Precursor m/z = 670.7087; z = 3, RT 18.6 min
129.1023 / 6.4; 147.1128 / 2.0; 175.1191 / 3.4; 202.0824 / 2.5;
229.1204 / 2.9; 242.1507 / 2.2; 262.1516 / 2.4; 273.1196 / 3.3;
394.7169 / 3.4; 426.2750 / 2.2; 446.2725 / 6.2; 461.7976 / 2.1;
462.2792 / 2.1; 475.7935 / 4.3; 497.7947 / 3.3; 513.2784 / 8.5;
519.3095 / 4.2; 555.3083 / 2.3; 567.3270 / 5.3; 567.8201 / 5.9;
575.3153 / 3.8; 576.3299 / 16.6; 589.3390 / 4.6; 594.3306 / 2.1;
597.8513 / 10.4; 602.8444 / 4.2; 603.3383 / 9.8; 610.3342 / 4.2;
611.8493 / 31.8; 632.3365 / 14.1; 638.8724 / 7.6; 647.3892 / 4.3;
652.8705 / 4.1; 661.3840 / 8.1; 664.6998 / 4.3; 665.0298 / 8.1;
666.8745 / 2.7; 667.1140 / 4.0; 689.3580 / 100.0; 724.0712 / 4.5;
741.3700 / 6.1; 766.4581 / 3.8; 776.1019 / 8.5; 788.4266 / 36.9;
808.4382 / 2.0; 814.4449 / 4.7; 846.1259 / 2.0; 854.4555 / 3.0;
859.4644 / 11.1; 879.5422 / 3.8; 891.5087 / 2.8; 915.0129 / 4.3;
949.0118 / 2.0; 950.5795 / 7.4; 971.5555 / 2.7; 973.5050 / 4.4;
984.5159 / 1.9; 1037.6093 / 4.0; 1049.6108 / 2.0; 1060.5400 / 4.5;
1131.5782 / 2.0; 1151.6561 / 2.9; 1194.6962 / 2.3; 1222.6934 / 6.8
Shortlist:
1. LDGKRPVLASNAVGGESALR [near certain]
Mods: none
Calculated mass: 2009.1018 Da
Explained intensity: 75%
Bonds covered: 13 of 19
Taxon: Akkermansia muciniphila
Fragment annotation: 175.1191 -> y1, 202.0824 -> internal SN, 229.1204 -> b2, 273.1196 -> internal ASN, 394.7169 -> y8(2+), 446.2725 -> y4, 475.7935 -> b9(2+), 519.3095 -> b10(2+), 567.3270 -> b11-H2O(2+), 567.8201 -> b11-NH3(2+), 575.3153 -> y5, 576.3299 -> b11(2+), 602.8444 -> b12-H2O(2+), 603.3383 -> b12-NH3(2+), 611.8493 -> b12(2+), 632.3365 -> y6, 652.8705 -> b13-NH3(2+), 661.3840 -> b13(2+), 664.6998 -> precursor-H2O(3+), 665.0298 -> precursor-NH3(3+), 689.3580 -> y7, 766.4581 -> b7, 788.4266 -> y8, 859.4644 -> y9, 879.5422 -> b8, 891.5087 -> y18(2+), 949.0118 -> y19(2+), 950.5795 -> b9, 973.5050 -> y10, 1037.6093 -> b10, 1060.5400 -> y11, 1131.5782 -> y12, 1151.6561 -> b11, 1194.6962 -> a12, 1222.6934 -> b12

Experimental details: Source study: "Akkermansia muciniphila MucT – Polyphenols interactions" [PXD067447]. The sample comes from Akkermansia muciniphila ATCC BAA-835. Cleaved with trypsin. Acquired on Orbitrap Exploris 480 with HCD.